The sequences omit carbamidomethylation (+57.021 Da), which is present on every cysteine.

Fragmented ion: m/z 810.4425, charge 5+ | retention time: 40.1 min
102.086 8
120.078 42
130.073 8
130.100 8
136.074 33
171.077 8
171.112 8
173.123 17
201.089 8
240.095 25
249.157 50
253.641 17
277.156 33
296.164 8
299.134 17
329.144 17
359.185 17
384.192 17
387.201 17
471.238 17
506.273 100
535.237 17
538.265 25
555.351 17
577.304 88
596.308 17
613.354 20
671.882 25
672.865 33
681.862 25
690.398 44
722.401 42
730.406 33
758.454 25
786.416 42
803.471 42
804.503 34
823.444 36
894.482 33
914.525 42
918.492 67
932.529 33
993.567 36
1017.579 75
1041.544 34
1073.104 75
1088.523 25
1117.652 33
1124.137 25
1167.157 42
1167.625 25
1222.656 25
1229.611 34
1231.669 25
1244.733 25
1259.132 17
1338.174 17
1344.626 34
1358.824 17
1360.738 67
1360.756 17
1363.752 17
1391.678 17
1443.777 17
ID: QKKPIHAEPPSFVEQSTSAEVLETGIKVVDLLAPYAR
Probability: 0.90
Modifications: none | Elemental formula: C183H295N47O56 | Monoisotopic mass: 4047.1681 Da | Precursor mass error: +2.0 ppm | Explained intensity: 43% | Cleavages seen: 12 of 36 | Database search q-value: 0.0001 | Precursor neutral mass: 4047.176 Da
Peaks accounted for: 506.273 is y(4) | 253.641 is y(4)^2 | 577.304 is y(5) | 690.398 is y(6) | 803.471 is y(7) | 918.492 is y(8) | 1017.579 is y(9) | 1244.733 is y(11) | 758.454 is y(14)^2 | 993.567 is y(18)^2 | 932.529 is b(8) | 1360.738 is b(12) | 730.406 is b(13)^2 | 120.078 is b(2)-H2O^2 | 914.525 is b(8)-H2O | 786.416 is b(14)-NH3^2 | 171.112 is GI internal | 201.089 is AE internal | 136.074 is Y immonium

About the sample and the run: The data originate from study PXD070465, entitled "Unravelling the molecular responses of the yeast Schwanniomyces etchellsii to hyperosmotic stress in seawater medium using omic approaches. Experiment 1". Recorded for this sample: organism: Schwanniomyces etchellsii; strain: CECT 11406; material: yeast cells. Enzyme used for proteolysis: trypsin. What were the spectra measured on? TripleTOF 6600+.